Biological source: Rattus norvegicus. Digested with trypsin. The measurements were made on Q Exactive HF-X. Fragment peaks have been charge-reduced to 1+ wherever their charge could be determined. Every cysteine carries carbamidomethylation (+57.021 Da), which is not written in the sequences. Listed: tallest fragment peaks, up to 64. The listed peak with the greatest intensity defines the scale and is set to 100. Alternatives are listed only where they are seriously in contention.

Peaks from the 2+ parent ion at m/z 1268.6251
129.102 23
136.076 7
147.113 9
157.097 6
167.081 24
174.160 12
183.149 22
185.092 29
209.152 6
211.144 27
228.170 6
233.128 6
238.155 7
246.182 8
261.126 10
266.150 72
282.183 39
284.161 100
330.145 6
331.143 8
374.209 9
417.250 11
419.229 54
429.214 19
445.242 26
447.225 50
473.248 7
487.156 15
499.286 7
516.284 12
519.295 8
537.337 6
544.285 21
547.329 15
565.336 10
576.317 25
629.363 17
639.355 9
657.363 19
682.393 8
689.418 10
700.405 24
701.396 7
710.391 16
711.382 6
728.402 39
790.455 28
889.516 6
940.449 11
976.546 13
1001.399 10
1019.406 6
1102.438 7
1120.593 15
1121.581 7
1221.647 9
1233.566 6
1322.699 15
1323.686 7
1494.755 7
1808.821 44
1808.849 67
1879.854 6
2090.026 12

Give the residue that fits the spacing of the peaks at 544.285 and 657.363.
The two peaks differ by 113.078; this matches leucine or isoleucine (L/I), residue mass 113.084.

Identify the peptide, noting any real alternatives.
* PSVYPLAPGCGDTTGSSVTLGCLVK (almost certain)

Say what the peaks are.
129.102 -> y1-H2O, 136.076 -> Y immonium, 147.113 -> y1, 157.097 -> a2, 167.081 -> b2-H2O, 183.149 -> internal PL-CO, 185.092 -> b2, 211.144 -> internal PL, 228.170 -> y2-H2O, 233.128 -> internal YP-CO, 246.182 -> y2, 261.126 -> internal YP, 266.150 -> b3-H2O, 282.183 -> internal PLA, 284.161 -> b3, 331.143 -> internal LGC, 374.209 -> internal YPL, 419.229 -> a4, 429.214 -> b4-H2O, 445.242 -> internal YPLA, 447.225 -> b4, 516.284 -> a5, 519.295 -> y4, 544.285 -> b5, 576.317 -> y5, 629.363 -> a6, 639.355 -> b6-H2O, 657.363 -> b6, 700.405 -> a7, 710.391 -> b7-H2O, 728.402 -> b7, 790.455 -> y7, 889.516 -> y8, 940.449 -> y19++, 976.546 -> y9, 1120.593 -> y11, 1221.647 -> y12, 1322.699 -> y13, 1494.755 -> y15, 1808.849 -> y18, 2090.026 -> y21

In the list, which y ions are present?
y1, y2, y4, y5, y7, y8, y9, y11, y12, y13, y15, y18, y19 and y21.

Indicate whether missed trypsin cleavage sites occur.
No.

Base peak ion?
Assignment for m/z 284.161: b3, i.e. the first 3 residues (PSV), charge 1+.